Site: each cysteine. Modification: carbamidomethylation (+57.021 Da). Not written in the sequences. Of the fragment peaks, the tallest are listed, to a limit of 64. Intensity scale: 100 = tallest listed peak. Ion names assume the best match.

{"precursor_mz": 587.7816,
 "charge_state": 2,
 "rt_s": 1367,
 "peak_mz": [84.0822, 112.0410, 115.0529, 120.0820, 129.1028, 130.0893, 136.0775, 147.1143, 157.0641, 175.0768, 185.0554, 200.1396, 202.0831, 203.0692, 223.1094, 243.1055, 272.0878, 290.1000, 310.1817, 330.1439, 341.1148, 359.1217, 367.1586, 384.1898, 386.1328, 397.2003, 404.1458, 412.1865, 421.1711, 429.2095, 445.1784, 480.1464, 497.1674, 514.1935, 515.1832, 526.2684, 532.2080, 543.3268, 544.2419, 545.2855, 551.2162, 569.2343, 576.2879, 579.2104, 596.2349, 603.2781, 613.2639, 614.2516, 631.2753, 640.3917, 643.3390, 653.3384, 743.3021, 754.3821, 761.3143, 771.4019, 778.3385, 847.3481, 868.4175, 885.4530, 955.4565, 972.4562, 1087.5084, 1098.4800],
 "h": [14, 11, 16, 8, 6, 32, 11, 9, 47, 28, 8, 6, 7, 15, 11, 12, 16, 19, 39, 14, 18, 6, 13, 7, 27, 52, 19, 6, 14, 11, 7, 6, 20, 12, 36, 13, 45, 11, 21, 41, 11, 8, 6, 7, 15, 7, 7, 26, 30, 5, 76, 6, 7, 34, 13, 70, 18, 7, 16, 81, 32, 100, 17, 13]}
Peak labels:
ion	m/z
y1+ +K	147.1143
y2+ +Y	310.1817
y3+ +S	397.2003
y5+ +VF	643.3390
y6+ +Q	771.4019
y7+ +N	885.4530
y9+ +DS	1087.5084
b2+ +SD	203.0692
b3+ +S	290.1000
b4+ +N	404.1458
b5+ +Q	532.2080
b6+ +V	631.2753
b7+ +F	778.3385
y1-H2O+	129.1028
y1-NH3+	130.0893
y4-H2O+	526.2684
y6-NH3+	754.3821
y7-NH3+	868.4175
y8-NH3+	955.4565
b2-H2O+	185.0554
b3-H2O+	272.0878
b4-H2O+	386.1328
b5-H2O+	514.1935
b5-NH3+	515.1832
b6-H2O+	613.2639
b6-NH3+	614.2516
b7-NH3+	761.3143
b8-H2O+	847.3481
a6+	603.2781
int. SN	202.0831
int. SNQ	330.1439
int. SNQV	429.2095
imm. K-NH3	84.0822
imm. F	120.0820
imm. Y	136.0775
Shortlist:
* SDSNQVFSYK	very high, 99%
Modifications: none; Molecular formula: C51H75N13O19; Monoisotopic mass: 1173.5302 Da; Mass error: +15.7 ppm; Protein: Ankyrin repeat domain-containing protein 55 (ANKRD55, Q3KP44); Position in protein: 496-505; Species: Homo sapiens; Order not fixed by the main ion series: none

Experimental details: Sample: Homo sapiens. FLAG immunoprecipitation; SDS-PAGE with SYPRO Ruby staining; whole lanes cut into gel pieces; in-gel trypsin digestion; nanoAcquity UPLC with BEH130 C18 column, 60 min gradient; LTQ Orbitrap XL DDA with CID top 6; some samples TiO2 phosphopeptide enrichment. Sample details: strain: HEK293; material: cells; genotype: overexpression of FLAG-ANKRD55 isoform 001; extract: total protein extract, FLAG immunoprecipitate; method: nanoLC-MS/MS, LTQ Orbitrap XL, DDA CID. Digestion: trypsin. These are CID spectra.